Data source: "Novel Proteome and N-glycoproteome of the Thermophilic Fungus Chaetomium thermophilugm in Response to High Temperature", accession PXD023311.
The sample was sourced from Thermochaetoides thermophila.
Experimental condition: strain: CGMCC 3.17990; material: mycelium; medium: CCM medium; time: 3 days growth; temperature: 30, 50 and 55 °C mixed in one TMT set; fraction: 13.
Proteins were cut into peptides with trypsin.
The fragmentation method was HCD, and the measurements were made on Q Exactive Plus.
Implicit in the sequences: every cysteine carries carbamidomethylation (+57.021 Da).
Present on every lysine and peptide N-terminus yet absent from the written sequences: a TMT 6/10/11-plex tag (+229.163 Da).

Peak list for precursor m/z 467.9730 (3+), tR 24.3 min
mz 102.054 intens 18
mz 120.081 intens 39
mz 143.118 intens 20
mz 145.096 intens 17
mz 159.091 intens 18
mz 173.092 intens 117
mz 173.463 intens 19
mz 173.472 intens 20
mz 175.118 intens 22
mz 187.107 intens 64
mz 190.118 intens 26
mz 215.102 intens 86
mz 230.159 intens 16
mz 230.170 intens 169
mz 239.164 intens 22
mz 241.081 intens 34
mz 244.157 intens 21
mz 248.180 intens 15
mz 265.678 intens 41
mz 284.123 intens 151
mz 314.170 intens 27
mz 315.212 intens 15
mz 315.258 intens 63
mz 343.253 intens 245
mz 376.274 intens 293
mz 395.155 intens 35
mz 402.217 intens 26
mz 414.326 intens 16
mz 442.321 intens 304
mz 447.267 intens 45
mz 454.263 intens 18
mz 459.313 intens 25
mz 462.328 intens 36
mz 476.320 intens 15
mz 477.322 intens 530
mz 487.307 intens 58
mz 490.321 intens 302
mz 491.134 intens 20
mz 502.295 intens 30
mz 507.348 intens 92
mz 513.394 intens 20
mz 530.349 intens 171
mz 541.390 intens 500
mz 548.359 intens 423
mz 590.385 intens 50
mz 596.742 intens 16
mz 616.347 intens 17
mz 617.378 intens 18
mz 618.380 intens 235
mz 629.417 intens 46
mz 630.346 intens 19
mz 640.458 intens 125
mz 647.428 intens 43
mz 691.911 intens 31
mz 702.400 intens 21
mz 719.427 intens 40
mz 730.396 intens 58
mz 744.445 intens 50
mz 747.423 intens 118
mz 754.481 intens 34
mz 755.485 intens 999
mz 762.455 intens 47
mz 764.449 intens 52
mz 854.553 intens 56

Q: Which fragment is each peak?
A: [(145.096, "internal-AT-CO"), (173.092, "internal-AT"), (187.107, "internal-VD-CO"), (215.102, "internal-VD"), (230.159, "y2-H2O++"), (230.170, "whole tag"), (239.164, "y2++"), (265.678, "y3-H2O++"), (314.170, "internal-VVD"), (315.212, "y4-H2O++"), (315.258, "a1+"), (343.253, "b1+"), (376.274, "y1+"), (414.326, "a2+"), (442.321, "b2+"), (459.313, "y2-H2O+"), (477.322, "y2+"), (513.394, "a3+"), (530.349, "y3-H2O+"), (541.390, "b3+"), (548.359, "y3+"), (629.417, "y4-H2O+"), (640.458, "b4+"), (647.428, "y4+"), (744.445, "y5-H2O+"), (755.485, "b5+"), (762.455, "y5+"), (854.553, "b6+")]

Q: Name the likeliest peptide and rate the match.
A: IVVVDVATK
Estimated confidence: 0.99

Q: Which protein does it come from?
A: Probable dipeptidyl-aminopeptidase B (CTHT_0021920, G0S3Y9, Chaetomium thermophilum), residues 317 to 325.